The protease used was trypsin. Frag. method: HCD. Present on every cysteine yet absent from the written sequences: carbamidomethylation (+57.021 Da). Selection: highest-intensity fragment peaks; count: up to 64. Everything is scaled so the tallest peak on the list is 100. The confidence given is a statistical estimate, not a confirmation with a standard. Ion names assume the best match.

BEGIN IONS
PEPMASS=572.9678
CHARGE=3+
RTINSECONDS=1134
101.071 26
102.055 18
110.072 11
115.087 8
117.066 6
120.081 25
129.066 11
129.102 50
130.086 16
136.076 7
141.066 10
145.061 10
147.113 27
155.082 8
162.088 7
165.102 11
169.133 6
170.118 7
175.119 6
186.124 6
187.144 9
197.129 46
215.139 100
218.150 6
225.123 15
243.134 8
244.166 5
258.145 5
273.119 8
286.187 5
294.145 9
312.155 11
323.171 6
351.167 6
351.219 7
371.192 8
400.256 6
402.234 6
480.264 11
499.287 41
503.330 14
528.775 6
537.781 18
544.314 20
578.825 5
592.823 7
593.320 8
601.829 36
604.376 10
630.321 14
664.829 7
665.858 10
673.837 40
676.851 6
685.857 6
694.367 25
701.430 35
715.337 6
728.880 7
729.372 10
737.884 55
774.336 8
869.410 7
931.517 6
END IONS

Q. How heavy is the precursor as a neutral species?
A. Taking the proton mass 1.00728 off the m/z and then multiplying by 3 gives 1715.882 Da.

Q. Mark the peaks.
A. 147.11 (y1) | 503.33 (y4) | 604.38 (y5) | 701.43 (y6) | 351.22 (y6++) | 931.52 (y8) | 544.31 (y9++) | 601.83 (y10++) | 665.86 (y11++) | 694.37 (y12++) | 737.88 (y13++) | 243.13 (b2) | 129.10 (y1-H2O) | 130.09 (y1-NH3) | 286.19 (y2-NH3) | 592.82 (y10-H2O++) | 593.32 (y10-NH3++) | 685.86 (y12-NH3++) | 728.88 (y13-H2O++) | 729.37 (y13-NH3++) | 225.12 (b2-H2O) | 312.16 (b3-H2O) | 869.41 (b8-H2O) | 102.06 (a1) | 215.14 (a2) | 117.07 (int(SG-CO)) | 145.06 (int(SG)) | 258.15 (int(LSG)) | 273.12 (int(SGQ)) | 101.07 (Q immonium)

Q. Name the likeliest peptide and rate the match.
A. ELSGQN[Deamidated]RTEPTSIRK
ID confidence: secure
Other candidates: nothing close